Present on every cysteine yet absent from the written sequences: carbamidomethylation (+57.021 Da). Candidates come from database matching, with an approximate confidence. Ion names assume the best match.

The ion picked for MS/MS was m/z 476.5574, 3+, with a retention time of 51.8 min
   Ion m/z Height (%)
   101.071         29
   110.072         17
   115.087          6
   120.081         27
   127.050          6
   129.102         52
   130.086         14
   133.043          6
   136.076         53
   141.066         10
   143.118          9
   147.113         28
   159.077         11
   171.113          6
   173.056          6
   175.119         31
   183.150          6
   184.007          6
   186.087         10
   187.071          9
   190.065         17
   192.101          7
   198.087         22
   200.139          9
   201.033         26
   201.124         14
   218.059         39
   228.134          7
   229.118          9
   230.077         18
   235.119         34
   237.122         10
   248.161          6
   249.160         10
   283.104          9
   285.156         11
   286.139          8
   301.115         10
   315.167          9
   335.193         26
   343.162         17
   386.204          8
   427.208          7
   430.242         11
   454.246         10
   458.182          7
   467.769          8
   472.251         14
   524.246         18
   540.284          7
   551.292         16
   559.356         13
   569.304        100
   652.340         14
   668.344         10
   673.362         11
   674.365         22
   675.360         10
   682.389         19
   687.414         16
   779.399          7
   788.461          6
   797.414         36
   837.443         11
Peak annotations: y1 +K (147.113), y2 +T (248.161), y3 +S (335.193), y4 +H (472.251), y5 +P (569.304), y5 2+ (285.156), y6 +I (682.389), y7 +D (797.414), b2 +GC (218.059), y1-H2O (129.102), y1-NH3 (130.086), y5-H2O (551.292), y7-H2O (779.399), a2 (190.065), internal GGI (228.134), internal DGG (230.077), internal GID (286.139), internal ADGG (301.115), internal DGGI (343.162), immonium H (110.072), immonium C(cam) (133.043)
Candidate: GCADGGIDIPHSTK
Conf.: secure
Calculated monoisotopic mass: 1426.6511 Da
Error: -0.5 ppm
Explained intensity: 45%
Backbone bonds with an ion: 8 of 13
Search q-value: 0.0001
Measured neutral mass: 1426.650 Da

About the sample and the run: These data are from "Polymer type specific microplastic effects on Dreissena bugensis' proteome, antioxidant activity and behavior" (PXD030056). Species of origin: Dreissena rostriformis bugensis. Experimental condition: material: digestive gland. For digestion, trypsin was used. The instrument in this experiment was Q Exactive HF-X.